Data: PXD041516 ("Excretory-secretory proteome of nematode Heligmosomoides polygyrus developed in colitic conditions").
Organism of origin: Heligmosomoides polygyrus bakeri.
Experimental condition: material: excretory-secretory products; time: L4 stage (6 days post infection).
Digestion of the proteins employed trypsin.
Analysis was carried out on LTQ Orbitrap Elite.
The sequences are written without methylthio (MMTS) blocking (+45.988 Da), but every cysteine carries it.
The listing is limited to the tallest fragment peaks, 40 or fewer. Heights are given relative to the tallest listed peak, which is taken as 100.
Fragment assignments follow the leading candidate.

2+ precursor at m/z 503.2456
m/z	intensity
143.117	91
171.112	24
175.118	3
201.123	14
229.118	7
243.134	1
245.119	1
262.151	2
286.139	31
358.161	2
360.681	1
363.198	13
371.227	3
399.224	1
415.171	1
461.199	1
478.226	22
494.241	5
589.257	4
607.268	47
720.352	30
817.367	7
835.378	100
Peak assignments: y1 at 175.118; y2 at 262.151; y3 at 363.198; y4 at 478.226; y5 at 607.268; y6 at 720.352; y6^2 at 360.681; y7 at 835.378; b2 at 171.112; b3 at 286.139; b4 at 399.224; y4-NH3 at 461.199; y5-H2O at 589.257; y7-H2O at 817.367; a2 at 143.117; a4 at 371.227; precursor-H2O^2 at 494.241; internal ID-CO at 201.123; internal ID at 229.118; internal LE at 243.134; internal DLE at 358.161
Plausible peptides:
1) GIDLEDTSR - 99%
Elemental formula: C40H68N12O18
Calculated monoisotopic mass: 1004.4775 Da
Bonds covered: 7 of 8
From protein: DNA-directed RNA polymerase (HPBE_LOCUS15579, A0A183G2N6)
Location: 89-97
Precursor neutral mass: 1004.477 Da
Order not shown by the fragments: G1-I2